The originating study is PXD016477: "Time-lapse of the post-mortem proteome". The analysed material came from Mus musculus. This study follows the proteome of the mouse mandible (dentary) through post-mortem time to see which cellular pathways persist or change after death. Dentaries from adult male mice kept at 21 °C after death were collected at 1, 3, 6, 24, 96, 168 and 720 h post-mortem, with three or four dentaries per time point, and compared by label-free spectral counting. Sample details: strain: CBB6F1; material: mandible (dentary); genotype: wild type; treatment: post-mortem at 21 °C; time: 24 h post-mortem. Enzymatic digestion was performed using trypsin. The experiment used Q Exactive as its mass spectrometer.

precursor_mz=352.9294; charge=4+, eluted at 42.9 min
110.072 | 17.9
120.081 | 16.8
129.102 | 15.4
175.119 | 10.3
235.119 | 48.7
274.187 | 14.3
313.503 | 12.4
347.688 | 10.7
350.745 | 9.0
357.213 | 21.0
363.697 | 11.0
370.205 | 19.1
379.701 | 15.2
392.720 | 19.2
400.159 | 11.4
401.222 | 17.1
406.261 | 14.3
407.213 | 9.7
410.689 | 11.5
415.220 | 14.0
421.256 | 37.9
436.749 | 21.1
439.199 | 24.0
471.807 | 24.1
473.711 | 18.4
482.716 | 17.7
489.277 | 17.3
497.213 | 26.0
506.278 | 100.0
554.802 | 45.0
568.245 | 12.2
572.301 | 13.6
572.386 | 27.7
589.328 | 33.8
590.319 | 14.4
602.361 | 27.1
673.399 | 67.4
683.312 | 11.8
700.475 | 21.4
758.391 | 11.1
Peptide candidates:
1. PHFDVSHGSAQVK | firm
Modifications: none
Explained intensity: 35%
Observed mass: 1407.688 Da
Specificity: one end was not made by the enzyme
Peak labels: immonium H = 110.072, immonium F = 120.081, y1-H2O = 129.102, b2 = 235.119, y3-NH3 = 357.213, y7 2+ = 363.697, int(HFD) = 400.159, y8 2+ = 407.213, b7 2+ = 410.689, b8 2+ = 439.199, b9-H2O 2+ = 473.711, b9 2+ = 482.716, b4 = 497.213, y6-NH3 = 572.301, y6 = 589.328, b6 = 683.312